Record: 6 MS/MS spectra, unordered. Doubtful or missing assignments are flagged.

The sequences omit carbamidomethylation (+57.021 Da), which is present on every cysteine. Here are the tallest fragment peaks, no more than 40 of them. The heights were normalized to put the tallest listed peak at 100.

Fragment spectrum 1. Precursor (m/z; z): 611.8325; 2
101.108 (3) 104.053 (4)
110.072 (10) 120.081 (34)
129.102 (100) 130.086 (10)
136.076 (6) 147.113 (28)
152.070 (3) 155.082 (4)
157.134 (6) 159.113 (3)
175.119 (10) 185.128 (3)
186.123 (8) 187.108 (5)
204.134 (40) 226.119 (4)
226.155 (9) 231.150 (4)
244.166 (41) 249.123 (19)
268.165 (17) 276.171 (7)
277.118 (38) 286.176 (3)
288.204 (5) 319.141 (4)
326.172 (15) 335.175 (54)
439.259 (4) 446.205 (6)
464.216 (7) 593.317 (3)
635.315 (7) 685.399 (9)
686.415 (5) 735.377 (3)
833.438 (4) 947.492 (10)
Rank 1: FKNGFQTGVPK (0.90)
Elemental formula: C57H87N15O15
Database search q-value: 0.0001
Protein: Ribosomal protein L37 (NCU01966, V5IQ48)
Location: 74-84
Peak identities: K immonium at 101.11, F immonium at 120.08, y1-H2O at 129.10, y1-NH3 at 130.09, y1 at 147.11, y2-H2O at 226.16, y2 at 244.17, b2 at 276.17, internal NGF at 319.14, y9 at 947.49

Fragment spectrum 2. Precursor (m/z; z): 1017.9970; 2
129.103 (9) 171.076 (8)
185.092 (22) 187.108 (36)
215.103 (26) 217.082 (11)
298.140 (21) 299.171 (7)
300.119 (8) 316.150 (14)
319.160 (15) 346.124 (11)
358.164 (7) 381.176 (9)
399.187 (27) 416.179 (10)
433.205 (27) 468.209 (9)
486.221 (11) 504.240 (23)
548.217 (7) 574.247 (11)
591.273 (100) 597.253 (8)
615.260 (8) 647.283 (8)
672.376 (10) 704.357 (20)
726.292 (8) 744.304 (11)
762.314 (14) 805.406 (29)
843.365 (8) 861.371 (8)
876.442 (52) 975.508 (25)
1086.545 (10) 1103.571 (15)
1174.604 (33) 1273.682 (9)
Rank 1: DVTTSEEVAQVATISANGDK (0.99)
Elemental formula: C83H139N23O36
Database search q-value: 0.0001
Protein: Heat shock protein 60 (hsp60, Q1K566)
Location: 160-179
Peak identities: y1-H2O at 129.10, a2 at 187.11, b2 at 215.10, internal SE at 217.08, b3-H2O at 298.14, internal VAQ at 299.17, b3 at 316.15, y3 at 319.16, internal SEE at 346.12, b4-H2O at 399.19, y4-NH3 at 416.18, y4 at 433.21, b5-H2O at 486.22, y6-NH3 at 574.25, y6 at 591.27, b6-H2O at 615.26, y7 at 704.36, b7-H2O at 744.30, b7 at 762.31, y8 at 805.41, b8-H2O at 843.37, b8 at 861.37, y9 at 876.44, y10 at 975.51, y11-NH3 at 1086.55, y11 at 1103.57, y12 at 1174.60, y13 at 1273.68

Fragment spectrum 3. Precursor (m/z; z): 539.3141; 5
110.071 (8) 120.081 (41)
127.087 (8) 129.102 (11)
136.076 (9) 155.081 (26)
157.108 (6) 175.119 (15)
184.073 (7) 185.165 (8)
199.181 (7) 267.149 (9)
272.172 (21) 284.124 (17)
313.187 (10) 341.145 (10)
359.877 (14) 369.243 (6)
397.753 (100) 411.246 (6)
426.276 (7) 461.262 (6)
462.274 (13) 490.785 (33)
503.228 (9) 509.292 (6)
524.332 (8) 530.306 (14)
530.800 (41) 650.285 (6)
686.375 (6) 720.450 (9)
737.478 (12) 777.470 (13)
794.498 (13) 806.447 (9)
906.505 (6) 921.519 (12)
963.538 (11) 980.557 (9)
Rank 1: QPFFFLKPPSSIILPGEGPVIRPR (0.90)
Elemental formula: C130H202N32O30
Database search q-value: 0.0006
Protein: 2-keto-4-pentenoate hydratase (NCU03283, V5IR23)
Location: 42-65
Peak identities: F immonium at 120.08, internal PG-CO at 127.09, internal PG at 155.08, y1-H2O at 157.11, y1 at 175.12, y2 at 272.17, internal PGE at 284.12, internal PGEG at 341.15, y10^3 at 359.88, y6^2 at 369.24, y7^2 at 397.75, y3-NH3 at 411.25, y8^2 at 462.27, y9^2 at 490.79, b4-NH3 at 503.23, y4-NH3 at 524.33, y10-H2O^2 at 530.31, y10-NH3^2 at 530.80, b12-H2O^2 at 686.38, y6-NH3 at 720.45, y6 at 737.48, y7-NH3 at 777.47, y7 at 794.50, y9-NH3 at 963.54, y9 at 980.56

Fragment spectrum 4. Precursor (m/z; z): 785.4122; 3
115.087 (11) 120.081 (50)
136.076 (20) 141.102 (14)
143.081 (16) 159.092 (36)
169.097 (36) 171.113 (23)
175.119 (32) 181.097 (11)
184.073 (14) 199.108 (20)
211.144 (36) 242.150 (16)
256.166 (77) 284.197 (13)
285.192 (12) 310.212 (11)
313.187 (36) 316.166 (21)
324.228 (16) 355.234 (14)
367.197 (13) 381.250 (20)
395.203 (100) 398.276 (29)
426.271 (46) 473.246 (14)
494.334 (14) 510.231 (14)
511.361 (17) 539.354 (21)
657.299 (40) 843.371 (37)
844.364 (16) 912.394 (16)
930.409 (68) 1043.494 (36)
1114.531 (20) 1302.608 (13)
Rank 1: AALLGLPTPAFSTALSWFDGYR (0.99)
Elemental formula: C112H164N26O30
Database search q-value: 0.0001
Protein: 6-phosphogluconate dehydrogenase, decarboxylating (ppm-2, Q7SFZ4)
Location: 415-436
Peak identities: a2 at 115.09, F immonium at 120.08, Y immonium at 136.08, internal PA-CO at 141.10, b2 at 143.08, W immonium at 159.09, internal PA at 169.10, internal LG at 171.11, y1 at 175.12, internal PT-H2O at 181.10, internal PT at 199.11, internal LP at 211.14, b3 at 256.17, internal LLG at 284.20, internal PAF at 316.17, internal ALLG at 355.23, internal PTPA at 367.20, internal LGLP at 381.25, y3 at 395.20, a5 at 398.28, b5 at 426.27, y4 at 510.23, a6 at 511.36, b6 at 539.35, y5 at 657.30, y6 at 843.37, y7-H2O at 912.39, y7 at 930.41, y8 at 1043.49, y9 at 1114.53, y11 at 1302.61

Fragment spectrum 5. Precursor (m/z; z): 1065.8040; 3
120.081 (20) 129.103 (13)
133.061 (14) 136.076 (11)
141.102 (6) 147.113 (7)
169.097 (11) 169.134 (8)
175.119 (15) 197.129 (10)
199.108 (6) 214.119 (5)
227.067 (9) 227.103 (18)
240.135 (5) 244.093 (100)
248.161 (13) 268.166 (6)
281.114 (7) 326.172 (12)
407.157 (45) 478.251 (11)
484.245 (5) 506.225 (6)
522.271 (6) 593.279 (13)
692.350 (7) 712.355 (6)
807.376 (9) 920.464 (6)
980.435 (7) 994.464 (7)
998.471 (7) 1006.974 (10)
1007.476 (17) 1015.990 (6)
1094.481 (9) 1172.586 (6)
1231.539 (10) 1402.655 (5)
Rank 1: DQYVPEVSALDFTQNSES[Phospho]GQLDVDTETK (0.40) / DQYVPEVS[Phospho]ALDFTQNSESGQLDVDTETK (0.25) / DQYVPEVSALDFTQNS[Phospho]ESGQLDVDTETK (0.15) / DQYVPEVSALDFT[Phospho]QNSESGQLDVDTETK (0.05)
The site of the modification is ambiguous.
Protein: Small ribosomal subunit protein eS17 (rps-17, P27770)
Location: 82-109
Peak identities (best match): F immonium at 120.08, y1-H2O at 129.10, Y immonium at 136.08, y1 at 147.11, internal VP-CO at 169.13, internal VP at 197.13, internal PE-CO at 199.11, b2-NH3 at 227.07, internal PE at 227.10, b2 at 244.09, y2 at 248.16, internal VPE at 326.17, b3 at 407.16, y4 at 478.25, internal PEVSA at 484.25, b4 at 506.23, y5 at 593.28, y6 at 692.35, y7 at 807.38, y8 at 920.46

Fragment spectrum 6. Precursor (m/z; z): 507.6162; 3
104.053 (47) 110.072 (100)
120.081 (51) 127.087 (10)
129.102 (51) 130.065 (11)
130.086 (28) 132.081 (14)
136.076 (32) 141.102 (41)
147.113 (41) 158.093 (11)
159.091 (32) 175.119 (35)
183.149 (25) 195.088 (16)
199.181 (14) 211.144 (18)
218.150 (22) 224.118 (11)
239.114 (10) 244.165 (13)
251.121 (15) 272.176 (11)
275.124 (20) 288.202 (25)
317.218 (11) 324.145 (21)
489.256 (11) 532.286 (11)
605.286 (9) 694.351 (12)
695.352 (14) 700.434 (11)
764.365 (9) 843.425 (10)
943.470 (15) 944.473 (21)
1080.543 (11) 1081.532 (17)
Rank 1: MPLVGGHEGAGVVVAK (0.90)
Elemental formula: C67H113N19O19S
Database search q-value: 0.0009
Protein: Alcohol dehydrogenase 1 (adh-1, Q9P6C8)
Location: 64-79
Peak identities: M immonium at 104.05, H immonium at 110.07, y1-H2O at 129.10, y1-NH3 at 130.09, y1 at 147.11, y2 at 218.15, y3 at 317.22, y12-NH3^2 at 532.29, y8 at 700.43

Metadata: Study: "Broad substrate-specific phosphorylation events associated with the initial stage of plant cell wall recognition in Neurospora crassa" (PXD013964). The sample comes from Neurospora crassa. The proteins were cleaved with trypsin. Data were collected on Q Exactive.